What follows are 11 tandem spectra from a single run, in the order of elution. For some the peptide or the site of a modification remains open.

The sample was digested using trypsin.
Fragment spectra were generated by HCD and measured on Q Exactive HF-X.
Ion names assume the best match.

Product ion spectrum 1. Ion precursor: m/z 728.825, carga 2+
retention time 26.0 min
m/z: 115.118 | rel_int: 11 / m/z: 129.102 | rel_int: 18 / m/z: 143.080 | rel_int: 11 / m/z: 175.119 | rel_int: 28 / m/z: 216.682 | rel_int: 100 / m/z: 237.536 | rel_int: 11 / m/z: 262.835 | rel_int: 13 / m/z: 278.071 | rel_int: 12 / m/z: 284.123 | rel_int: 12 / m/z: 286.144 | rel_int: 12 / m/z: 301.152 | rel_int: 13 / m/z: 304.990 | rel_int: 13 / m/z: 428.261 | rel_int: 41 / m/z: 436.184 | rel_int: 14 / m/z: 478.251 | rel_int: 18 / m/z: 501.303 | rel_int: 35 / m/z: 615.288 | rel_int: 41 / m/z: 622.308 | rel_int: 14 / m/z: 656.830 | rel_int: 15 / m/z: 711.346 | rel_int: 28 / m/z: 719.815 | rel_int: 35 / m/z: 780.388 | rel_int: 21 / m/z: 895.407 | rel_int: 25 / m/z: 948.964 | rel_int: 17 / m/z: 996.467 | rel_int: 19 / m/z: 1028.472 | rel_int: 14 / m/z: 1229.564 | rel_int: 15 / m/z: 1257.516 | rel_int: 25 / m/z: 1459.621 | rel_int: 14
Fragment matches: none made
Suggested sequence: no peptide assigned

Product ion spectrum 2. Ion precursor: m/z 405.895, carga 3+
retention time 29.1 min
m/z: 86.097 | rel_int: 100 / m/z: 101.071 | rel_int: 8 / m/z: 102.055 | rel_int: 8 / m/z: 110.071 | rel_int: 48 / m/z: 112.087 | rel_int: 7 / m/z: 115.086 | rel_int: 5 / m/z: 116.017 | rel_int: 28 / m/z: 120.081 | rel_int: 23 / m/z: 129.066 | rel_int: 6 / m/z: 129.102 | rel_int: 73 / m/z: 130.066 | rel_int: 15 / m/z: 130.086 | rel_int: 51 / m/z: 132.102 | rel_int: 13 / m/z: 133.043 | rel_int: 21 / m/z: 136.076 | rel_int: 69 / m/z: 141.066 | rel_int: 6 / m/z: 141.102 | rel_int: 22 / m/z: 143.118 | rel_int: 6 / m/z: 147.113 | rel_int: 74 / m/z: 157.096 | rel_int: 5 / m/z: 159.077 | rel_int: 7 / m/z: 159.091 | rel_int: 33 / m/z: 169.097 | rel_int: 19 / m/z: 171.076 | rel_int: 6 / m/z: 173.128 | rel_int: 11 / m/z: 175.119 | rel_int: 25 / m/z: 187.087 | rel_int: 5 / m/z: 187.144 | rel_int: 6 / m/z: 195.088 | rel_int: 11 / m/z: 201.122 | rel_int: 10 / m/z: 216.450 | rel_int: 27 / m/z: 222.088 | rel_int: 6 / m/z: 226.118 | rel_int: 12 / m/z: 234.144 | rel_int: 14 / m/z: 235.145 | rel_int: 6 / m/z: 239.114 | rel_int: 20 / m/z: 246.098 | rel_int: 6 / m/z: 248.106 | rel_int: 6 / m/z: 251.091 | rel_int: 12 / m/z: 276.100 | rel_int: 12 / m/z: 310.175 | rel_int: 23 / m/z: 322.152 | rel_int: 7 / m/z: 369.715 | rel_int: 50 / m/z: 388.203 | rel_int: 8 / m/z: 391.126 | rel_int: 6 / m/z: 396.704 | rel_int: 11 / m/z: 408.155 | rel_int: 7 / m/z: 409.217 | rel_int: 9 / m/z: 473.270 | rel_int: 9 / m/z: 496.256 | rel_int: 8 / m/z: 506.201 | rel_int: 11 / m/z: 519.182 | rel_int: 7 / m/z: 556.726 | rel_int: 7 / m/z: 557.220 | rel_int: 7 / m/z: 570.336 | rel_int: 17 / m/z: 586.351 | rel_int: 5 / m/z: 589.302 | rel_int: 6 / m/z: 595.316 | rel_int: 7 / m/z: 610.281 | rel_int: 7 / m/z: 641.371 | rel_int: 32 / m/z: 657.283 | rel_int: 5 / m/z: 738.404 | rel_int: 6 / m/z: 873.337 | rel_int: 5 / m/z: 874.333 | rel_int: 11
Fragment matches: none made
Suggested sequence: unidentified

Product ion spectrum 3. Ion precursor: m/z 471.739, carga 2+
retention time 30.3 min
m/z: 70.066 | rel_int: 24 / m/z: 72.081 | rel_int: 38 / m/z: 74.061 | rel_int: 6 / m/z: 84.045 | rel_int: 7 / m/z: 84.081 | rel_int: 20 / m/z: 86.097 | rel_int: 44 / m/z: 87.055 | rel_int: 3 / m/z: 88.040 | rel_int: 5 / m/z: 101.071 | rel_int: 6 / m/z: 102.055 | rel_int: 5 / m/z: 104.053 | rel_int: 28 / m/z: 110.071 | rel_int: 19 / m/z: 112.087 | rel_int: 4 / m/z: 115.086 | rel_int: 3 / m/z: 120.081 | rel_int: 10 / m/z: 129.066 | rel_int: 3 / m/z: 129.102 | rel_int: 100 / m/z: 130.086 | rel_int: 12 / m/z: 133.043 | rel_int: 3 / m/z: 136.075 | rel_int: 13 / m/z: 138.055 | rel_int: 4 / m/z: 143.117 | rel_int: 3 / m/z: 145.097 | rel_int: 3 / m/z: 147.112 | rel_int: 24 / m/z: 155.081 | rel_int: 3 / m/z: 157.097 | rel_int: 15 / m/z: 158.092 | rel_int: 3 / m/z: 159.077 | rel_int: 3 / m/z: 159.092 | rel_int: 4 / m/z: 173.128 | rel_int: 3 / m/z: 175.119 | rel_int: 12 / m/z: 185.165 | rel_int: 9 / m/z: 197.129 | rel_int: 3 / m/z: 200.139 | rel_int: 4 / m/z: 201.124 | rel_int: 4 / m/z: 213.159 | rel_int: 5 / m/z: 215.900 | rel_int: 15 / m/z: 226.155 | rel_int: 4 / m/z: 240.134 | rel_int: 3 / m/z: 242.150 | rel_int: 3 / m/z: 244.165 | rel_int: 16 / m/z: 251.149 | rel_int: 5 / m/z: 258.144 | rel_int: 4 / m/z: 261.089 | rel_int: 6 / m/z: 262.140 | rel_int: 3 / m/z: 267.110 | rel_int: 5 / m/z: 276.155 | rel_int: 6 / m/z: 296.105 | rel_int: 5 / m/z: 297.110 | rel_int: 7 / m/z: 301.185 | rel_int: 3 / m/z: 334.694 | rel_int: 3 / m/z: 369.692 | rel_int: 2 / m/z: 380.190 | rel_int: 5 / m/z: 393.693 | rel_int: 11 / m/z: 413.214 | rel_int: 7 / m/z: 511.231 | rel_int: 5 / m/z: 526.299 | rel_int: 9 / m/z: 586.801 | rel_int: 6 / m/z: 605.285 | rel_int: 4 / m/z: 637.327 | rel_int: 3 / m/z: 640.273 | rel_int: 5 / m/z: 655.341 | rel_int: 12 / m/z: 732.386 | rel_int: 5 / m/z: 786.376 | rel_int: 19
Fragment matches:
y1	147.112
y2	276.155
y3	413.214
y4	526.299
y5	655.341
y6	786.376
y6++	393.693
b2	157.097
y1-NH3	130.086
y2-H2O	258.144
y5-H2O	637.327
a2	129.102
internal-LH	251.149
internal-ME	261.089
internal-HE	267.110
internal-ELH	380.190
internal-MELH	511.231
imm. V	72.081
imm. E-H2O	84.045
imm. K-NH3	84.081
imm. L/I	86.097
imm. E	102.055
imm. M	104.053
imm. H	110.071
Suggested sequence: GVMELHEK
Probability: 0.95

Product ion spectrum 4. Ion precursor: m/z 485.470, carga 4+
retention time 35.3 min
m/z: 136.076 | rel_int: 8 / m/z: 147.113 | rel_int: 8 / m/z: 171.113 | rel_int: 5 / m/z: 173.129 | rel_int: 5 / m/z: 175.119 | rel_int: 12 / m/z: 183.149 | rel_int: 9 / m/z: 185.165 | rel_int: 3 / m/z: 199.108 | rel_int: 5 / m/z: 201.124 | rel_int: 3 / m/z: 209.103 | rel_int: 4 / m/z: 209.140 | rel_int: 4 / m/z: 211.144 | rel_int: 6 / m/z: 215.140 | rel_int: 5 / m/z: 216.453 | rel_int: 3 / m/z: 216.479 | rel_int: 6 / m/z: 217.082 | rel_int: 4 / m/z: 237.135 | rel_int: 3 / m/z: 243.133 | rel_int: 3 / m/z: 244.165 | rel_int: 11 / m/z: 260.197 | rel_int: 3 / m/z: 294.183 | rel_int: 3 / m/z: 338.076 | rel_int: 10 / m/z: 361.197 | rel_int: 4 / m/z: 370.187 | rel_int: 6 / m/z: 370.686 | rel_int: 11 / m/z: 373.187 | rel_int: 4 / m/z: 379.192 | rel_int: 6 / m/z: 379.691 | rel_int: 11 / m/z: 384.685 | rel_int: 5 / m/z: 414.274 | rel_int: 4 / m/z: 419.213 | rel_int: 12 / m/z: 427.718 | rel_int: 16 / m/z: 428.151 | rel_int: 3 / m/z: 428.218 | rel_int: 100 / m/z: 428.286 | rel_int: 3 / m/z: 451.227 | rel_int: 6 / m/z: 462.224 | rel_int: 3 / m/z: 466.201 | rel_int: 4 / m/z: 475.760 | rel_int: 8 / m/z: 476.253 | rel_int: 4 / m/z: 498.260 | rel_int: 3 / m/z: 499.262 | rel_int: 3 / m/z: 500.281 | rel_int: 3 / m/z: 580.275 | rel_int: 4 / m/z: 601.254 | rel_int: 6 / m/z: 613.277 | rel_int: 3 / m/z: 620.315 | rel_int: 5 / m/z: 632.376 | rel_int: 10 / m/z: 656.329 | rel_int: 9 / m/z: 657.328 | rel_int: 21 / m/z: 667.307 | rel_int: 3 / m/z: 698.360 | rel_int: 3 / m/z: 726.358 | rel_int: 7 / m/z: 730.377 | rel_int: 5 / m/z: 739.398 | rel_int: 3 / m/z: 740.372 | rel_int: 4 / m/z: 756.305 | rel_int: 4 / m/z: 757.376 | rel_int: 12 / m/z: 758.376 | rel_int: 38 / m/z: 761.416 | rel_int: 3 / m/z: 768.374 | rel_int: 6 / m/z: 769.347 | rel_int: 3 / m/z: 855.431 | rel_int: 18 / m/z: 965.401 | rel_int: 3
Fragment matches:
y1	175.119
y3	451.227
y4	580.275
y5	667.307
b2	237.135
b8++	462.224
b10++	601.254
a2	209.140
imm. Y	136.076
Suggested sequence: HVTERENGYDASEFER
Probability: 0.80

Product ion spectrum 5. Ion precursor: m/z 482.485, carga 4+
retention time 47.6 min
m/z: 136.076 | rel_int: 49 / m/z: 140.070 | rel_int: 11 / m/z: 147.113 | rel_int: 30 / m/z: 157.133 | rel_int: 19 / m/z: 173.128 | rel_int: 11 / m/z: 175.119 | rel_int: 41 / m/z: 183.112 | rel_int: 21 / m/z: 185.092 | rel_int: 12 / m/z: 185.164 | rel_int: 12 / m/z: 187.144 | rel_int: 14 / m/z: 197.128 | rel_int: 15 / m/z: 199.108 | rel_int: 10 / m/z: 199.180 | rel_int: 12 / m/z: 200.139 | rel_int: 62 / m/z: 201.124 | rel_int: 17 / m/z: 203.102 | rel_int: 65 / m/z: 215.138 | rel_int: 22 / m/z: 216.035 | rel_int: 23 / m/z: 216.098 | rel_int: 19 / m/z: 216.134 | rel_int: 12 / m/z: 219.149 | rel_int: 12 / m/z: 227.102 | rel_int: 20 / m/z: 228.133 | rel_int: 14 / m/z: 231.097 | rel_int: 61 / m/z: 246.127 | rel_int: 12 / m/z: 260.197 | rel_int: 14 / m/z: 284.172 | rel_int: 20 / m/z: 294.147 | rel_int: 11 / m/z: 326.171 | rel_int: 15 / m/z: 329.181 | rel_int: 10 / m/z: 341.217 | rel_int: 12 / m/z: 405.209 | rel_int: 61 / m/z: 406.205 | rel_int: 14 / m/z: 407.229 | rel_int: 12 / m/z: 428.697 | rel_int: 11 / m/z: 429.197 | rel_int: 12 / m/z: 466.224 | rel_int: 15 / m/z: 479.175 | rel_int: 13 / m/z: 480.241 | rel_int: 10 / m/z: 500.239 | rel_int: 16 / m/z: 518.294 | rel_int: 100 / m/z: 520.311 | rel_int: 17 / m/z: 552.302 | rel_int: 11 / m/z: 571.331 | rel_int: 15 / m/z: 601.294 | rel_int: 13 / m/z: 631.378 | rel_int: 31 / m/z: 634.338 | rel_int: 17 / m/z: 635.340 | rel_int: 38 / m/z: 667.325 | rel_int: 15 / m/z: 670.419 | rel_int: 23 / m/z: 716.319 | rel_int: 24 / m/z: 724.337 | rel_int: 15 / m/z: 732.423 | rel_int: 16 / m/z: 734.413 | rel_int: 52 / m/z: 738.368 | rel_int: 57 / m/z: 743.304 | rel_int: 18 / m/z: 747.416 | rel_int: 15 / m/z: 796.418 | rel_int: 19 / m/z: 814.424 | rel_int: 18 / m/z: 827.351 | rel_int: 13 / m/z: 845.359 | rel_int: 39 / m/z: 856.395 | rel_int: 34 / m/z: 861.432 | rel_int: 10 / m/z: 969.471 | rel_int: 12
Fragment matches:
y1	147.113
y2	284.172
y4	500.239
y5	601.294
y6	716.319
y7	845.359
b7	856.395
b7++	428.697
b8	969.471
y7-H2O	827.351
b6-NH3	724.337
a2	157.133
imm. Y	136.076
b7++ isotope	429.197
Suggested sequence: LAQHYQDLIEDTSEHK
Probability: 0.98

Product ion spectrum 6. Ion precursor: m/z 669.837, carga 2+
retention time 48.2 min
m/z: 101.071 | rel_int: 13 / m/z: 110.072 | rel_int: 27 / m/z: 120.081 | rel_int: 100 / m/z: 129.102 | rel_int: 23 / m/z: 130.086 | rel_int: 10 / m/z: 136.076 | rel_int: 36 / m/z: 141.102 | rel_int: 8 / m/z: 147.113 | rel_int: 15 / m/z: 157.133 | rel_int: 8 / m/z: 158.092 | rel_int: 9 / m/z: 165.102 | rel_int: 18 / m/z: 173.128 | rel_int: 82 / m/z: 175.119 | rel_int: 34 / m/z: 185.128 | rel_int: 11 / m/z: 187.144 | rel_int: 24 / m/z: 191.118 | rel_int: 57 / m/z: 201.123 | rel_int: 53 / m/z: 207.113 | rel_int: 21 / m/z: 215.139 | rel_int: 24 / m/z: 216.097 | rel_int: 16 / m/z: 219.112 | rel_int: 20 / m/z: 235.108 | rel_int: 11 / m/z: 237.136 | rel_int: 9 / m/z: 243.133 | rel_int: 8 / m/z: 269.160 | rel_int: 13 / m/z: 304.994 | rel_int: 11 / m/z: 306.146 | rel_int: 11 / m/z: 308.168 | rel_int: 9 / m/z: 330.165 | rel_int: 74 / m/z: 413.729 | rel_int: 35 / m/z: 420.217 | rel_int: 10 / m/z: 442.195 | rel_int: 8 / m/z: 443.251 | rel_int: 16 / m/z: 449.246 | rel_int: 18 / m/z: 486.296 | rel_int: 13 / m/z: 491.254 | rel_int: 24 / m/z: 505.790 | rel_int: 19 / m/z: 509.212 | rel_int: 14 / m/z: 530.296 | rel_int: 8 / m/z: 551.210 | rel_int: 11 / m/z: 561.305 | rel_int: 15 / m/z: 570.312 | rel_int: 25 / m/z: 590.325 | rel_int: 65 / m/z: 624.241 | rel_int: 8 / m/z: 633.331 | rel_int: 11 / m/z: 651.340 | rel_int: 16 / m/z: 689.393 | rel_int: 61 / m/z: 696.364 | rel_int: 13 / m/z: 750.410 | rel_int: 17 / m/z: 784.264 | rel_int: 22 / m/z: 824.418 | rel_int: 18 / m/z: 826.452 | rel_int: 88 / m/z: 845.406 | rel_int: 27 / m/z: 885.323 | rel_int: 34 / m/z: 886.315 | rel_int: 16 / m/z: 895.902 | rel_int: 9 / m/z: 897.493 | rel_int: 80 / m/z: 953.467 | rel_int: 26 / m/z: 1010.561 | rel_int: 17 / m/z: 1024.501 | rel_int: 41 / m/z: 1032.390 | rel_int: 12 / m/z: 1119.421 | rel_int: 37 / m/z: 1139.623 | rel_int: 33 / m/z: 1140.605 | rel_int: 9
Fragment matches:
y1	175.119
y6	696.364
y7	824.418
y8	953.467
y9	1024.501
b3	216.097
y1-NH3	158.092
a2	101.071
imm. F	120.081
Suggested sequence: AGSVAEQSFSSIR
Probability: 0.90

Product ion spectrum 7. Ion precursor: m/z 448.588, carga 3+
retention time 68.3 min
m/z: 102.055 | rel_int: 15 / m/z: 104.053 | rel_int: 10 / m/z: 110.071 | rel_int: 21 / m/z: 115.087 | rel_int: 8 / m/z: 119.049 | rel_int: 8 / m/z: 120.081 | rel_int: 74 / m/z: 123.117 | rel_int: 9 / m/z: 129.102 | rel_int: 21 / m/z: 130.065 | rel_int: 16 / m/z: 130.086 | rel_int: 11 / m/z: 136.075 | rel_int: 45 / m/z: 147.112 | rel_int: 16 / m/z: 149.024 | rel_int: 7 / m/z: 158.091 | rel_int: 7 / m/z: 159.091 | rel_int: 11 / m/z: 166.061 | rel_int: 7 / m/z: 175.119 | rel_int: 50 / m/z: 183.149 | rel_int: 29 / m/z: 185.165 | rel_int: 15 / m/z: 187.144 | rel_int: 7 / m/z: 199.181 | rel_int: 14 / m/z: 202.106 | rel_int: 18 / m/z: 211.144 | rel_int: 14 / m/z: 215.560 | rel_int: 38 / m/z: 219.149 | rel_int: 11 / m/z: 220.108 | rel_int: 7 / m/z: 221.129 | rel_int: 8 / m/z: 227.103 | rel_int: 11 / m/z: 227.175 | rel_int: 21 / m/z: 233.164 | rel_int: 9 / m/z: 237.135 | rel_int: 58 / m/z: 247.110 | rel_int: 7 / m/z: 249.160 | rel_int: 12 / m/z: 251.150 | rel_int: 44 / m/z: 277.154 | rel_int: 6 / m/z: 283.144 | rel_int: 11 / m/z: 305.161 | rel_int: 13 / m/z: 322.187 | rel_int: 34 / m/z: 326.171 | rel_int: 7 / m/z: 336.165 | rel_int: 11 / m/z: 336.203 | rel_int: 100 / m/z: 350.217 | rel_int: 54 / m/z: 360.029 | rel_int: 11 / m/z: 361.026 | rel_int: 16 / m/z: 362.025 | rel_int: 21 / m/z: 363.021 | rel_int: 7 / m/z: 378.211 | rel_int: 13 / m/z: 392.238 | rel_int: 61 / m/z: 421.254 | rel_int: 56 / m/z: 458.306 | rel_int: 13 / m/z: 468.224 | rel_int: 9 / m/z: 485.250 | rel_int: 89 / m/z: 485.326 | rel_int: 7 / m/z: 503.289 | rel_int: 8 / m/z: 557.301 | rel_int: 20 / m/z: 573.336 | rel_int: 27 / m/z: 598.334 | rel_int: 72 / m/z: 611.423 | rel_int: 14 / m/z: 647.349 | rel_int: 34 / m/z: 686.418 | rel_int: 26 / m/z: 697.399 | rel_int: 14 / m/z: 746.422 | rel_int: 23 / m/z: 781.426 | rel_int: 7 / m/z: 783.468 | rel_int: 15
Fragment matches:
y1	175.119
y2	322.187
y3	485.250
y4	598.334
y5	697.399
b2	251.150
b3	350.217
b4	421.254
b6	647.349
b7	746.422
y1-NH3	158.091
y2-NH3	305.161
y3-NH3	468.224
internal-PE	227.103
internal-HV	237.135
internal-LY-CO	249.160
internal-LY	277.154
internal-PEV	326.171
imm. E	102.055
imm. H	110.071
imm. F	120.081
imm. Y	136.075
Suggested sequence: LHVAPEVLYFR
Probability: 0.99

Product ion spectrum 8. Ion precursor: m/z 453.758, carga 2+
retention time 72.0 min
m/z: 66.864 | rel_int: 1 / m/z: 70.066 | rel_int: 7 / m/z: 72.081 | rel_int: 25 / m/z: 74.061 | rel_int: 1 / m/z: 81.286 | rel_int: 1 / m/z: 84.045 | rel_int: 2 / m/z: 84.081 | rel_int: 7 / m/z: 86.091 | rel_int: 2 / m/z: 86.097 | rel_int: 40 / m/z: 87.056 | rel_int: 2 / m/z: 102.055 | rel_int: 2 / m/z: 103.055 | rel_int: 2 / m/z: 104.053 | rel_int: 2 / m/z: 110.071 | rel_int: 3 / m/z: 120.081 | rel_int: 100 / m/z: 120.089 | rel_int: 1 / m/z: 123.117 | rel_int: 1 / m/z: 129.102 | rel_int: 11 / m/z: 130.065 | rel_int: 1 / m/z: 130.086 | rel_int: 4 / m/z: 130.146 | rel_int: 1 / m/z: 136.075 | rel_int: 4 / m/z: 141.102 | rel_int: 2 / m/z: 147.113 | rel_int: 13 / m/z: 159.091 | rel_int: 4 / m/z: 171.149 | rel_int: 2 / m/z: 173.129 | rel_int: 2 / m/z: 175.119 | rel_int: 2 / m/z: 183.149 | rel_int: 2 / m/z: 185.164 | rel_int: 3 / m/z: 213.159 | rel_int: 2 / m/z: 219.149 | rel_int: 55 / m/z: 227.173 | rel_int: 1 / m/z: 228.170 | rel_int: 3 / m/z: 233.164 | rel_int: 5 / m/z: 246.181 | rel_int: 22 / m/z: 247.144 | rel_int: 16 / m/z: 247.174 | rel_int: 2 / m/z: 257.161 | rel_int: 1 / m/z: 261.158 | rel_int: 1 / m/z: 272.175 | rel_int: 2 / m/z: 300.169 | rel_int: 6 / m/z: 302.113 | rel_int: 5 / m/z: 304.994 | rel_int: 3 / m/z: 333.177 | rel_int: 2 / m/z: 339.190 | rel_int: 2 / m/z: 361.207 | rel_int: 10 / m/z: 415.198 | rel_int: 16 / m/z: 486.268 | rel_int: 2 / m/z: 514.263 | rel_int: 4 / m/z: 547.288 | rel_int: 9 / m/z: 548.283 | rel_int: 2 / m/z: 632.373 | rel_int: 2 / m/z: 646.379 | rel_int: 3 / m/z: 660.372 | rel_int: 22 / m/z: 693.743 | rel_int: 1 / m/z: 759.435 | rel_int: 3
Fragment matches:
y1	147.113
y2	246.181
y3	361.207
y4	547.288
y5	660.372
y6	759.435
b2	247.144
y1-H2O	129.102
y1-NH3	130.086
y2-H2O	228.170
a2	219.149
internal-VI-CO	185.164
internal-VI	213.159
internal-IW-CO	272.175
internal-IW	300.169
internal-WD	302.113
internal-IWD	415.198
internal-VIWD	514.263
imm. V	72.081
imm. K-NH3	84.081
imm. L/I	86.097
imm. F	120.081
imm. W	159.091
Suggested sequence: FVIWDVK
Probability: 0.95

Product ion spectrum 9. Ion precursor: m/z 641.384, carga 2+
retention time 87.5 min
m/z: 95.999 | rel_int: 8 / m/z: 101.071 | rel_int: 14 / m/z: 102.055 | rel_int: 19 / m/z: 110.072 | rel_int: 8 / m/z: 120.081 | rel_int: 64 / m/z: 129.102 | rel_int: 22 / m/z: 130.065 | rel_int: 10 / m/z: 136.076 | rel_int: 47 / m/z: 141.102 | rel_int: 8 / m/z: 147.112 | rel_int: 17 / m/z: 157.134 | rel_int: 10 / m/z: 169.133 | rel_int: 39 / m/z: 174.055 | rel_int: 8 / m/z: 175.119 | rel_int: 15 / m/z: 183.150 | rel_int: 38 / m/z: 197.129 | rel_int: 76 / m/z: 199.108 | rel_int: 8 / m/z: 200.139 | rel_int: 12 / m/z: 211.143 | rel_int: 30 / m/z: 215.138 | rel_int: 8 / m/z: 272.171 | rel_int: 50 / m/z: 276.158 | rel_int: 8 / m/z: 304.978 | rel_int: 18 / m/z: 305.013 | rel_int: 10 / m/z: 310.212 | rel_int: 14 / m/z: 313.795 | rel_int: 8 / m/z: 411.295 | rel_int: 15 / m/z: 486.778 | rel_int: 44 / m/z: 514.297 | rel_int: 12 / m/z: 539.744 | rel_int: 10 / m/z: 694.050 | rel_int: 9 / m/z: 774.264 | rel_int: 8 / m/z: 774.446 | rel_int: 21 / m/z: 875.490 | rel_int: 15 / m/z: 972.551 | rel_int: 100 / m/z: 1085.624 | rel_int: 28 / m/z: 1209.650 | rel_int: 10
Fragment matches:
y1	175.119
y2	272.171
y4	514.297
y6	774.446
y7	875.490
y8	972.551
y8++	486.778
y9	1085.624
b2	197.129
b3	310.212
a2	169.133
internal-PL-CO	183.150
internal-PT	199.108
internal-PL	211.143
imm. E	102.055
imm. F	120.081
Suggested sequence: VPLPTFILEPR
Probability: 0.95

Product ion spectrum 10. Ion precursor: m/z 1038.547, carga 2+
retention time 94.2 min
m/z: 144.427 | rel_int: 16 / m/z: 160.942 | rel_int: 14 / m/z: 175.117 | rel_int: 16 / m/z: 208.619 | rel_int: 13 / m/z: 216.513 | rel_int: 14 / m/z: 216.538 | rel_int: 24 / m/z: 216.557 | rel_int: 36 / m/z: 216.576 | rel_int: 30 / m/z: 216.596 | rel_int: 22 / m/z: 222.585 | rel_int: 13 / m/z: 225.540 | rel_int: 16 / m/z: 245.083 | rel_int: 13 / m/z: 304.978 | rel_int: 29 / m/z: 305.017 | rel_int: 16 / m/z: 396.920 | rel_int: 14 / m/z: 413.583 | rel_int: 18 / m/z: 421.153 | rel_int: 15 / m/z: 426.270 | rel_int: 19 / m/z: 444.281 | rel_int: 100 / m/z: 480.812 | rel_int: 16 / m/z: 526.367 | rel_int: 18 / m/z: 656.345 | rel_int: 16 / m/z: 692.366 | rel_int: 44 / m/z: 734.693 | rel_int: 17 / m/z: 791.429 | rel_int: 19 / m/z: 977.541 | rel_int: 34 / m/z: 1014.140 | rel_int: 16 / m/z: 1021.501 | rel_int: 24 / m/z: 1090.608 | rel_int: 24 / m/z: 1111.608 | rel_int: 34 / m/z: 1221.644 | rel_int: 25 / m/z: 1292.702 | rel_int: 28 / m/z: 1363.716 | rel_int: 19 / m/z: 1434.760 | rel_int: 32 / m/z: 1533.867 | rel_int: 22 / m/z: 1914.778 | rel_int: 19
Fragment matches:
y1	175.117
y6	692.366
y7	791.429
y11	1221.644
y12	1292.702
y13	1363.716
y14	1434.760
y15	1533.867
Suggested sequence: DEGAGLVAAAM[Oxidation]IAVVPGYISR
Probability: 0.90

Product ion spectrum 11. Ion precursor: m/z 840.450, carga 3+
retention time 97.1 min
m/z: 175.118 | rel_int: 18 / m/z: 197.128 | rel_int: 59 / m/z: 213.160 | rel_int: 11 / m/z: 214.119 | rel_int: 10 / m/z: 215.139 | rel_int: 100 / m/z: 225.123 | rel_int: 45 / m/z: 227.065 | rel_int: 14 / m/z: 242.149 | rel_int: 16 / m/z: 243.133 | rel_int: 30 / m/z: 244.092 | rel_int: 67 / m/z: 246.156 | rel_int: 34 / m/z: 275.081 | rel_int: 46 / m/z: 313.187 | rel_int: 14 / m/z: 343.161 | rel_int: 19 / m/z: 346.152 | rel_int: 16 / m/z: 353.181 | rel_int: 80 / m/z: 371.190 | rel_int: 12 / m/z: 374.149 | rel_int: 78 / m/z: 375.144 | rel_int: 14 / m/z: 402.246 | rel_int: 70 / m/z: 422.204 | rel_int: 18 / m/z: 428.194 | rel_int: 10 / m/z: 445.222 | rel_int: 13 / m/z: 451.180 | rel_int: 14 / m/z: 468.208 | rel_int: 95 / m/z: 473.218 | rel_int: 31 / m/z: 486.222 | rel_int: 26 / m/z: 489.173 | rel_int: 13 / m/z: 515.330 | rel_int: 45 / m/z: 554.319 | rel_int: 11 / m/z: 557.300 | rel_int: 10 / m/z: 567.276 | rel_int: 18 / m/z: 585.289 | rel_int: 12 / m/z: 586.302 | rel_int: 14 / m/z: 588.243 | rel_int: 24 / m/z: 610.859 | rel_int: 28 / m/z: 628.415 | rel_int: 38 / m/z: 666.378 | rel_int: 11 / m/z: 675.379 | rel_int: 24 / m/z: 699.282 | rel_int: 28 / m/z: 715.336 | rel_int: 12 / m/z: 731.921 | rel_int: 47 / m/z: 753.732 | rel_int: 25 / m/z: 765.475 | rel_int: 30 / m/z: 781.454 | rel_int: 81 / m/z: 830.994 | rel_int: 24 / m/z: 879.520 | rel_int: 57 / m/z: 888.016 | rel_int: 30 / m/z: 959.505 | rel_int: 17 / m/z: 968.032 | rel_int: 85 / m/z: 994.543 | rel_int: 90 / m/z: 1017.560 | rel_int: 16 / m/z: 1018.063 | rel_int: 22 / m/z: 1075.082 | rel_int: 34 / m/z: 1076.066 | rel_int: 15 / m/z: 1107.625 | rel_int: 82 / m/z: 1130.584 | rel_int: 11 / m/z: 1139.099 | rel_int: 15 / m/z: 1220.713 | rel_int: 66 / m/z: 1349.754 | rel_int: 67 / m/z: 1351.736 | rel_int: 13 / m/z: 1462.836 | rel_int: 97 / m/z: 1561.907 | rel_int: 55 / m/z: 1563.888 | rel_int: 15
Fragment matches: none made
Suggested sequence: unknown